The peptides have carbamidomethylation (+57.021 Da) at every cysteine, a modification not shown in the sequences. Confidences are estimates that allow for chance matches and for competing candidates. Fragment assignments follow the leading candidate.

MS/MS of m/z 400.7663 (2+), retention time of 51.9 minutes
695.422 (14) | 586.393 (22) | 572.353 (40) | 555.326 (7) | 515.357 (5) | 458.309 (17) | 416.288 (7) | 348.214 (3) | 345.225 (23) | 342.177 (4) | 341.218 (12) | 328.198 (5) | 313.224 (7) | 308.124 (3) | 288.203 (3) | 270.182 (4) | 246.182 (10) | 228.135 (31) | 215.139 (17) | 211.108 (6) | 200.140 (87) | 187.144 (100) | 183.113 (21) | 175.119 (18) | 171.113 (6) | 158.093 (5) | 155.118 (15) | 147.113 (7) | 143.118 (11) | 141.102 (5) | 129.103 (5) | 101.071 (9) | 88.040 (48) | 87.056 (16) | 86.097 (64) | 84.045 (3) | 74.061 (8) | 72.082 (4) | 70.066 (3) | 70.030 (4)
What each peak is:
72.082 imm V
74.061 a(1)
86.097 imm L/I
129.103 y(1)-18
147.113 y(1)
187.144 a(2)
215.139 b(2)
246.182 y(2)
270.182 int(VGL)
341.218 int(LAVG)
416.288 y(4)
515.357 y(5)
586.393 y(6)
Candidate peptides: {"TLAVGLVK": "99%"}
Formula: C37H69N9O10 | Mass error: +1.6 ppm | Intensity explained: 39% | Bond coverage: 5 of 7 | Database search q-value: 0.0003 | Taxon: Segatella baroniae | Observed mass: 799.518 Da
Another precursor seems to contribute: NLNIGLR, charge 2, m/z 400.24; its peaks: y(1) 175.119, b(2) 228.135, y(2) 288.203, b(3) 342.177, y(3) 345.225, y(4) 458.309, y(5) 572.353

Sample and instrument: The sample material stems from Segatella baroniae B14. Conditions of this sample: strain: B14; material: cells; medium: M2-B. Digest: trypsin. How were the spectra acquired? On Q Exactive HF, using HCD.